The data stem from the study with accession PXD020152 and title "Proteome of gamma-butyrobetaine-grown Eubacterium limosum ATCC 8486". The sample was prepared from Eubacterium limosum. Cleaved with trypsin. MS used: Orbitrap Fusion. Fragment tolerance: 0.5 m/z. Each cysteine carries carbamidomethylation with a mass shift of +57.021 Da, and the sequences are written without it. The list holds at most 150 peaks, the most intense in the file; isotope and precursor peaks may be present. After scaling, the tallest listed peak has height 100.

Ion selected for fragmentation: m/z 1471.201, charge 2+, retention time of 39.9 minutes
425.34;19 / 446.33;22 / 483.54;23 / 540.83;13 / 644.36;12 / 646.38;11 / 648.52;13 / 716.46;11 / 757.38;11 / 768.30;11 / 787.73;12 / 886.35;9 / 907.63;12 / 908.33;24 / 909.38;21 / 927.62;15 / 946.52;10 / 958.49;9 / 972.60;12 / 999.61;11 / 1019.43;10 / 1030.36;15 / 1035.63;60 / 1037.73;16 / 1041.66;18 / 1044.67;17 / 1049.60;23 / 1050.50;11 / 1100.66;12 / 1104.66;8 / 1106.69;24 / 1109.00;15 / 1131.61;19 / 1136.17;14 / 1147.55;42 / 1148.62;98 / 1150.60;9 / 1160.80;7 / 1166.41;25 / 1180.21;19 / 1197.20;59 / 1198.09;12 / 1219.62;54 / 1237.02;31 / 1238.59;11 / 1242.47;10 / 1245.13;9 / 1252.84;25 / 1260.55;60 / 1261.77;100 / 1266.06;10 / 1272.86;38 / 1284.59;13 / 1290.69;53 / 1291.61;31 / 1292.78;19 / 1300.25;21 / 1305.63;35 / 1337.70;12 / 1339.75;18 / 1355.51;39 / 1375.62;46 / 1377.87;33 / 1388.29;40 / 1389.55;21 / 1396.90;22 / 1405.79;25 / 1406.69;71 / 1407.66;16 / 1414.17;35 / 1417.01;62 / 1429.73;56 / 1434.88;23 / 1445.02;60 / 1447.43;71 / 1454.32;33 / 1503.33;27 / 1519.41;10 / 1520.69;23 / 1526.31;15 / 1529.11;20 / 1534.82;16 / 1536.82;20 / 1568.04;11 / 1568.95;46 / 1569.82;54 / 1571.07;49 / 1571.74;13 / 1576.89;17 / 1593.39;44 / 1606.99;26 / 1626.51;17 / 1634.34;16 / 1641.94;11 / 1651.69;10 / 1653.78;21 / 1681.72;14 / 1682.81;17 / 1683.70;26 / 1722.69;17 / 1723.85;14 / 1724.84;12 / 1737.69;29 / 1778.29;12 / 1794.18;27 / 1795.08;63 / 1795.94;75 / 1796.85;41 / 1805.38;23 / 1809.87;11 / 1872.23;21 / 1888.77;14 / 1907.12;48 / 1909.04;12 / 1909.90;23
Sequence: ECIAMGADEAVLLYDAALQGSDTLATSR, 90%
Intensity explained: 33%; Cleavages seen: 11 of 27; Observed mass: 2940.387 Da; Residues whose order the peaks leave open: C2-V11, G20-D22, T23-R28
Peaks accounted for: y(11) at 1148.62, y(17) iso1 at 1795.94, y(27)²⁺ at 1406.69, y(17) at 1795.08, b(12) at 1260.55, y(10) at 1035.63, y(15) iso1 at 1569.82, y(12) at 1219.62, y(13) at 1290.69, b(18) at 1907.12, y(15) at 1568.95, b(11) at 1147.55, y(13) iso1 at 1291.61, y(14) at 1405.79, a(4) at 446.33, b(14) at 1536.82, y(11)-NH3 or y(22)-H2O²⁺ at 1131.61, y(16) iso1 at 1682.81, b(16) at 1722.69, b(10)-H2O at 1030.36, b(16) iso1 at 1723.85, y(16) at 1681.72, y(6) at 648.52, y(9) at 907.63, b(6)-H2O at 644.36, b(15) at 1651.69, b(12)-H2O at 1242.47